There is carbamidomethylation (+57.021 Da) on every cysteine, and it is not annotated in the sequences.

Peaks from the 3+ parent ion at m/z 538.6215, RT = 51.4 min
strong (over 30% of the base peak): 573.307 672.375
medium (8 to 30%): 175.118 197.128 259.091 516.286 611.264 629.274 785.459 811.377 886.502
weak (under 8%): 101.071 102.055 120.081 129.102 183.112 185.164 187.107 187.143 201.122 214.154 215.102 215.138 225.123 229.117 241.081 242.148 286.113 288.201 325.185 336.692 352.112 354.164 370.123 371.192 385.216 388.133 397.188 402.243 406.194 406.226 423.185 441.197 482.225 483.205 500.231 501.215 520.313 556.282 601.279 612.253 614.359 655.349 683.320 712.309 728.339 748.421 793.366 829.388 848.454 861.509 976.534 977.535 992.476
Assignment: QLEEEVTLVGNNLR
Confidence in the match: near certain
Lower-ranked matches: none
Theoretical neutral mass: 1612.8420 Da
Precursor error: +0.4 ppm
Bonds covered: 12 of 13
Precursor neutral mass: 1612.843 Da
Residues whose order the peaks leave open: Q1-L2
Assigned peaks: y1 at 175.118; y2 at 288.201; y3 at 402.243; y4 at 516.286; y5 at 573.307; y6 at 672.375; y6++ at 336.692; y7 at 785.459; y8 at 886.502; b2 at 242.148; b3 at 371.192; b4 at 500.231; b5 at 629.274; b6 at 728.339; b7 at 829.388; y3-NH3 at 385.216; y5-NH3 at 556.282; y6-NH3 at 655.349; b2-NH3 at 225.123; b3-NH3 at 354.164; b4-H2O at 482.225; b4-NH3 at 483.205; b5-H2O at 611.264; b5-NH3 at 612.253; b7-H2O at 811.377; a1 at 101.071; a2 at 214.154; a5 at 601.279; int(VT-H2O) at 183.112; int(TL-CO) at 187.143; int(TL-H2O) at 197.128; int(VT) at 201.122; int(TL) at 215.138; int(EV) at 229.117; int(EE-H2O) at 241.081; int(EE) at 259.091; int(GNN) at 286.113; int(EEE-H2O) at 370.123; int(EEE) at 388.133; int(LEEE) at 501.215; imm. E at 102.055

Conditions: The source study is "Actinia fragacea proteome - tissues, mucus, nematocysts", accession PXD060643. Sampled organism(s): Actinia fragacea. Experimental condition: extract: SDT buffer protein extract, trypsin digest. Proteins were subjected to digestion with trypsin. Spectrometer: Q Exactive HF.